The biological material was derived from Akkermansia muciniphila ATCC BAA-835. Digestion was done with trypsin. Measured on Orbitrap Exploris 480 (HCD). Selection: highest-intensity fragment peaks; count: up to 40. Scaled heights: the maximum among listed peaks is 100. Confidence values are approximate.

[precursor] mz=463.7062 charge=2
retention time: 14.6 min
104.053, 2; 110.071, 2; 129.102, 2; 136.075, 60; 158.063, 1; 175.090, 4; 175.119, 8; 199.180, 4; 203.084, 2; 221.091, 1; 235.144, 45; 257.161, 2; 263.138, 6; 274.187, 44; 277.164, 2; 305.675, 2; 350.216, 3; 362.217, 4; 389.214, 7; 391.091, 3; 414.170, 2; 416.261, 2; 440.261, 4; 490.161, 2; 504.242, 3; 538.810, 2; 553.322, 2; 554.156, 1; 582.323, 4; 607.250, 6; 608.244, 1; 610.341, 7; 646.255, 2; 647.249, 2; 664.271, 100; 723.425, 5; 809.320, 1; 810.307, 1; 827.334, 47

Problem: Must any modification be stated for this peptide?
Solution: Negative.

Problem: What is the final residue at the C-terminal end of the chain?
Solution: It is arginine (R).

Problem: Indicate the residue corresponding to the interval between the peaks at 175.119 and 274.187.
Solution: Gap: 99.068 | Match: valine (V) | Residue mass: 99.068

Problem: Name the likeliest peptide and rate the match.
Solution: VYGCDDVR (prob. 99%)

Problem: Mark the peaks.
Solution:
| m/z | ion |
|---|---|
| 136.075 | Y immonium |
| 175.119 | y1+ |
| 221.091 | internal YG |
| 235.144 | a2+ |
| 257.161 | y2-NH3+ |
| 263.138 | b2+ |
| 274.187 | y2+ |
| 389.214 | y3+ |
| 391.091 | internal GCDD |
| 414.170 | y7++ |
| 504.242 | y4+ |
| 607.250 | y5+ |
| 646.255 | y6-H2O+ |
| 647.249 | y6-NH3+ |
| 664.271 | y6+ |
| 809.320 | y7-H2O+ |
| 810.307 | y7-NH3+ |
| 827.334 | y7+ |

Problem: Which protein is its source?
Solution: GGGtGRT protein (Amuc_1903, B2UNK1), residues 202 to 209.

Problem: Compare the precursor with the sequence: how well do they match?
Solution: A theoretical m/z of 463.7055 puts the error at +1.6 ppm.

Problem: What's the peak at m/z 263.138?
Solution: The ion observed at m/z 263.138 is b2+. It represents the first 2 residues (VY), charge 1+.